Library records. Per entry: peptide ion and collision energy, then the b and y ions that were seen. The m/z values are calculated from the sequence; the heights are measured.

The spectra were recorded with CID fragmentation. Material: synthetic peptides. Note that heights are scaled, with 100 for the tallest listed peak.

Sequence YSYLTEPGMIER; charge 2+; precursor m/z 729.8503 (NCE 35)
304.16	3	y2
414.17	6	b3
417.25	5	y3
527.25	8	b4
548.29	2	y4
605.31	14	y5
628.30	6	b5
648.32	1	y11^2
702.36	100	y6
757.34	17	b6
831.40	22	y7
854.39	1	b7
932.45	37	y8
1042.45	3	b9
1045.53	9	y9
1155.54	3	b10
1208.60	2	y10
1284.58	2	b11

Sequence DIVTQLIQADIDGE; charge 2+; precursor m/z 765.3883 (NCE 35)
229.12	1	b2
320.11	15	y3
328.19	5	b3
429.23	3	b4
433.19	9	y4
548.22	14	y5
557.29	7	b5
619.26	24	y6
670.38	38	b6
747.32	100	y7
783.46	51	b7
860.40	29	y8
911.52	18	b8
973.48	14	y9
982.56	27	b9
1097.58	11	b10
1101.54	3	y10
1202.59	10	y11
1210.67	22	b11
1382.72	3	b13

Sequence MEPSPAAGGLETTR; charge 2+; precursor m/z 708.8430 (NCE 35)
261.09	2	b2
445.18	2	b4
486.76	10	y10^2
578.80	100	y12^2
643.32	1	y13^2
676.36	3	y6
684.30	3	b7
733.38	6	y7
804.42	2	y8
972.51	12	y10
1156.60	9	y12

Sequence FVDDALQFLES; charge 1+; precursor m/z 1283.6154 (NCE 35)
477.20	1	b4
548.24	1	b5
623.30	7	y5
661.32	6	b6
736.39	3	y6
789.38	19	b7
807.42	2	y7
936.45	39	b8
1037.48	2	y9
1049.53	59	b9
1178.57	100	b10

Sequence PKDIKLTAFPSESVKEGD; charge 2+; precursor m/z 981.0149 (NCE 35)
341.18	11	b3
448.20	12	y4
454.27	11	b4
547.27	5	y5
556.33	2	b10^2
582.36	11	b5
583.27	2	y11^2
599.85	2	b11^2
634.30	9	y6
695.45	20	b6
707.88	3	b13^2
754.39	3	y14^2
757.42	22	b14^2
763.35	3	y7
796.49	17	b7
810.93	23	y15^2
821.46	22	b15^2
850.38	11	y8
867.53	45	b8
868.44	23	y16^2
885.99	60	b16^2
914.50	55	b17^2
932.49	12	y17^2
947.43	98	y9
1014.60	100	b9
1094.50	48	y10
1111.65	5	b10
1165.54	29	y11
1198.68	6	b11
1266.58	38	y12
1327.73	18	b12
1379.67	32	y13
1414.76	6	b13
1507.76	14	y14
1513.83	18	b14
1620.85	12	y15
1735.87	6	y16

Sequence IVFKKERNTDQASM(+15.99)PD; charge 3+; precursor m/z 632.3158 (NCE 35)
231.10	12	y2
616.42	3	b5
715.89	2	b12^2
759.41	4	b13^2
832.92	100	b14^2
841.89	2	y14^2

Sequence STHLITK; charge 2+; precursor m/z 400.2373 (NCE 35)
147.11	8	y1
189.09	11	b2
248.16	11	y2
306.20	100	y5^2
326.15	9	b3
327.18	2	b6^2
356.72	17	y6^2
361.24	12	y3
439.23	11	b4
474.33	23	y4
552.31	11	b5
611.39	42	y5
653.36	11	b6

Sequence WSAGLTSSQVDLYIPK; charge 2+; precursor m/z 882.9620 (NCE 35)
357.25	23	y3
402.18	2	b4
515.26	12	b5
520.31	12	y4
616.31	5	b6
625.83	1	y11^2
633.40	15	y5
703.34	3	b7
746.41	12	y14^2
748.42	25	y6
790.37	5	b8
847.49	23	y7
918.43	4	b9
975.55	17	y8
1017.50	7	b10
1062.58	40	y9
1132.53	13	b11
1149.61	68	y10
1245.61	8	b12
1250.66	100	y11
1363.75	10	y12
1408.67	21	b13
1420.77	20	y13
1491.81	9	y14
1521.76	50	b14
1578.84	2	y15

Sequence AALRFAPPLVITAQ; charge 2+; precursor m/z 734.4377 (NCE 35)
218.11	5	y2
319.16	16	y3
432.25	41	y4
518.82	30	b10^2
531.31	8	y5
559.34	5	b5
575.36	30	b11^2
625.88	49	b12^2
630.37	100	b6
661.40	54	b13^2
663.40	5	y12^2
698.92	5	y13^2
838.50	92	y8
909.54	5	y9
937.56	19	b9
1036.63	92	b10
1149.71	57	b11
1250.76	22	b12
1321.80	16	b13

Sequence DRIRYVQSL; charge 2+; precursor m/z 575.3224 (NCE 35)
219.13	3	y2
272.14	2	b2
347.19	1	y3
352.70	1	b5^2
402.23	2	b6^2
446.26	1	y4
466.26	7	b7^2
509.78	19	b8^2
517.81	100	y8^2
541.32	3	b4
609.32	1	y5
765.43	2	y6
878.51	6	y7

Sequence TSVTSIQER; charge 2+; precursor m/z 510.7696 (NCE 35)
175.12	4	y1
189.09	12	b2
288.16	10	b3
304.16	11	y2
316.67	1	y5^2
389.20	23	b4
416.73	40	y7^2
432.22	30	y3
460.25	3	y8^2
476.24	5	b5
545.30	29	y4
589.32	8	b6
632.34	57	y5
717.38	4	b7
733.38	100	y6
832.45	42	y7
846.42	3	b8
919.48	2	y8

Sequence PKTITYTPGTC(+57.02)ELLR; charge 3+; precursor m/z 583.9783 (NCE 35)
175.12	1	y1
226.15	3	b2
265.67	2	y4^2
288.20	3	y2
327.20	1	b3
345.68	3	y5^2
396.21	3	y6^2
401.29	5	y3
403.23	8	b7^2
440.29	3	b4
451.75	2	b8^2
473.24	100	y8^2
523.77	31	y9^2
530.33	10	y4
541.33	7	b5
605.30	1	y10^2
610.80	4	b11^2
655.82	1	y11^2
675.32	3	b12^2
690.36	15	y5
704.40	16	b6
712.37	1	y12^2
731.87	2	b13^2
762.89	3	y13^2
788.41	6	b14^2
791.41	6	y6
805.45	54	b7
826.94	2	y14^2
848.43	8	y7
945.48	27	y8
959.52	2	b9
1046.53	1	y9